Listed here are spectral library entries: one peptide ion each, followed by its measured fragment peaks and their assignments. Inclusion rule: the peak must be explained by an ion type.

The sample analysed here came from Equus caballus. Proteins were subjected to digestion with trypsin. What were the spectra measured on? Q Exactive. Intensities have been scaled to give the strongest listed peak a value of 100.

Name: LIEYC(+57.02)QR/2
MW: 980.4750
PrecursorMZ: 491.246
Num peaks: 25
101.07 10 immonium Q
102.06 4 immonium E
112.09 4 immonium R-NH3
133.04 16 immonium C(cam)
136.08 18 immonium Y
158.09 5 y1-NH3
175.12 22 y1
199.18 100 a2
215.14 16 internal IE-CO
227.18 18 b2
243.13 3 internal IE
265.12 5 internal EY-CO
275.10 3 internal EY-H2O
286.15 11 y2-NH3
289.10 5 internal C(+57.02)Q
293.11 2 internal EY
303.18 9 y2
324.10 2 internal YC(+57.02)
446.18 9 y3-NH3
463.21 11 y3
609.25 4 y4-NH3
626.27 35 y4
737.30 12 y5-H2O
755.32 84 y5
868.40 16 y6
Reliability: 0.99